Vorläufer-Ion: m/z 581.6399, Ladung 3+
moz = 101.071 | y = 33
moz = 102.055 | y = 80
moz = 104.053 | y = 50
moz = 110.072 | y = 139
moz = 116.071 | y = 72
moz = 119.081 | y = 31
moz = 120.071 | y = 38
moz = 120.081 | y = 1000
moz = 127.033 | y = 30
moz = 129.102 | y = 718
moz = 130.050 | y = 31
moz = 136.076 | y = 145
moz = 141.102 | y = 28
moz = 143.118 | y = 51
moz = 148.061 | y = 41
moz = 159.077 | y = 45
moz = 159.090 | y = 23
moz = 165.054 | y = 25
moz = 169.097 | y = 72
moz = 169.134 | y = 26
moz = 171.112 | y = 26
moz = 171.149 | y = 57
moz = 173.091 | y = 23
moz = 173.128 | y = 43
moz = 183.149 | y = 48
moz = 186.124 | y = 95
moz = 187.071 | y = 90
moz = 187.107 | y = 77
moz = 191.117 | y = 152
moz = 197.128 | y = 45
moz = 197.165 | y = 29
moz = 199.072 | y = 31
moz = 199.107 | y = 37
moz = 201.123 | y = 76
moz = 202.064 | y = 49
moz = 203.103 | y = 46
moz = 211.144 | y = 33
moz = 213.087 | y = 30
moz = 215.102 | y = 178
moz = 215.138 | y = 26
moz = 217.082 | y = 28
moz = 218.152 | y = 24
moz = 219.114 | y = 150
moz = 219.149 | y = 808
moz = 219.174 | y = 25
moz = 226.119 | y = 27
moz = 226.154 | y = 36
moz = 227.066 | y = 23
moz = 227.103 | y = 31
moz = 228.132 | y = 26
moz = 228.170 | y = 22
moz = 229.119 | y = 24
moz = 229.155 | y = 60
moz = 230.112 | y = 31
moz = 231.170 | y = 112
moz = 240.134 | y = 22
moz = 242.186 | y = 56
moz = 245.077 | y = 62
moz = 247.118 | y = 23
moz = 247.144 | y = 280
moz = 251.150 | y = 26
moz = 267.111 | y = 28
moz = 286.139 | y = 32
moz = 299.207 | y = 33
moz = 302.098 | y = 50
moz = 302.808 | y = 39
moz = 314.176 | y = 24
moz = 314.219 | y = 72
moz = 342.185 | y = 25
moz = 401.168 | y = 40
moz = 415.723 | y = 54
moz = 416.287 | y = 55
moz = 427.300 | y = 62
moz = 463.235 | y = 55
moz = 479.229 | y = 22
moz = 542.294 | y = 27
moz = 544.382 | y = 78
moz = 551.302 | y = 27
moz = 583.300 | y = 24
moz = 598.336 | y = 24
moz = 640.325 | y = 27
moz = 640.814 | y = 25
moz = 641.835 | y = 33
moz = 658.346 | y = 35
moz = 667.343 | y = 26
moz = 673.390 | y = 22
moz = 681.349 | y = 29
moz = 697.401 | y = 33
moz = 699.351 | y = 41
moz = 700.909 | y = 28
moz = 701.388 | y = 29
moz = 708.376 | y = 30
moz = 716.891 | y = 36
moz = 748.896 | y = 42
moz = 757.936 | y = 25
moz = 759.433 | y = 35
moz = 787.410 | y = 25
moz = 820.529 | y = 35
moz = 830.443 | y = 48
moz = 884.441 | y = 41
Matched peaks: 231.170 = y2+ +LV, 416.287 = y4+ +GK, 544.382 = y5+ +K, 820.529 = y7+ +YL, 641.835 = y11++, 699.351 = y12++ +D, 247.144 = b2+ +FV, 219.149 = a2+, 286.139 = int(VDA), 299.207 = int(LKG), 302.098 = int(DAD), 314.219 = int(KGK), 401.168 = int(VDAD), 427.300 = int(LKGK), 102.055 = E immonium, 104.053 = M immonium, 120.081 = F immonium, 136.076 = Y immonium
Candidate: FVVDADEM(+15.99)YLKGKLV, 99%
Modified residues: oxidation on M8 | Theoretical neutral mass: 1741.8961 Da | Mass error: +1.0 ppm | Backbone bonds with an ion: 7 of 14 | Measured neutral mass: 1741.898 Da

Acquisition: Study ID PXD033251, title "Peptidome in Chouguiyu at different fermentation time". This one is from Siniperca chuatsi. The study profiles the peptidome of Chouguiyu, a traditional fermented mandarin fish, after 0, 4 and 8 days of fermentation, with three samples per time point. It aims to identify ACE inhibitory peptides, their precursor proteins, and the microbes whose proteases may form them. The sample: material: fermented fish (Chouguiyu); treatment: spontaneous fermentation; time: 8 days fermentation; extract: peptide extract (0.01 M HCl, ethanol deproteinised). The peptides were not produced by a protease digestion step. Mass spectrometer Q Exactive HF, fragmentation HCD.